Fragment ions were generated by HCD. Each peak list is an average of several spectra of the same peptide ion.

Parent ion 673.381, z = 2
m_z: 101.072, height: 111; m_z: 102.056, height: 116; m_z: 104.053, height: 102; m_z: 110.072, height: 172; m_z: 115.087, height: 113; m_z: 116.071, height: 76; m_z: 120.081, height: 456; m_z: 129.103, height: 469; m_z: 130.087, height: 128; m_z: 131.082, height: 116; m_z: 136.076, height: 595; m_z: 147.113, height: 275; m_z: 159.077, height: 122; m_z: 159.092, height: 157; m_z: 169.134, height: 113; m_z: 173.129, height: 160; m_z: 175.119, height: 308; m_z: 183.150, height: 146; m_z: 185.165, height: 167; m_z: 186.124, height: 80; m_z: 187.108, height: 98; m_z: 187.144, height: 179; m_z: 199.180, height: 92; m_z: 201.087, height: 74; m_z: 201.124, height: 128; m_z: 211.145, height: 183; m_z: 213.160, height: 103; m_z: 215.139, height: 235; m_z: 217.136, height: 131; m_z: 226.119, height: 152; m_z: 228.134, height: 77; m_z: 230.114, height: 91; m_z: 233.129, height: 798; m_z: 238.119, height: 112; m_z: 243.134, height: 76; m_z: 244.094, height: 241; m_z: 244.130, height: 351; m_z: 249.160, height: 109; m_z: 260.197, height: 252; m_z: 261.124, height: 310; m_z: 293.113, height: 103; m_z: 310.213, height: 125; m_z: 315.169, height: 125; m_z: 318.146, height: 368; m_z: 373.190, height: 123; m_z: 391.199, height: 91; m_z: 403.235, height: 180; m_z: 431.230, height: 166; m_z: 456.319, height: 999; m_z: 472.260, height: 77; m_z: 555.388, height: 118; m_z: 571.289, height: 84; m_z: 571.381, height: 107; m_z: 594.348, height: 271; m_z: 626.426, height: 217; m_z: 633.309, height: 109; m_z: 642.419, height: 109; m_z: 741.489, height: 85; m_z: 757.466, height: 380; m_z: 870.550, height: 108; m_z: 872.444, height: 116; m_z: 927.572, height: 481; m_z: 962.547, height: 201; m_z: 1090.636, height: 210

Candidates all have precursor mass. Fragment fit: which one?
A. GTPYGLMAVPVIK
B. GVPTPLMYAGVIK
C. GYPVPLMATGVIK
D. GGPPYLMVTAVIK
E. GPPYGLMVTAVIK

Candidate A.

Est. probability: 99%
Peak annotations:
Imm-M: 104.053
y1-H2O+: 129.103
y1-NH3+: 130.087
a2+: 131.082
Imm-Y: 136.076
y1+: 147.113
b2+: 159.077
a3+: 228.134
b3-H2O+: 238.119
y2+: 260.197
PVI internal: 310.213
PYG internal: 318.146
GLMA internal: 373.190
PYGL internal: 431.230
y4+: 456.319
y5+: 555.388
b6-H2O+: 571.289
y11++: 594.348
y6+: 626.426
PYGLMA internal: 633.309
y7+: 757.466
y8+: 870.550
b9-H2O+: 872.444
y9+: 927.572
y10+: 1090.636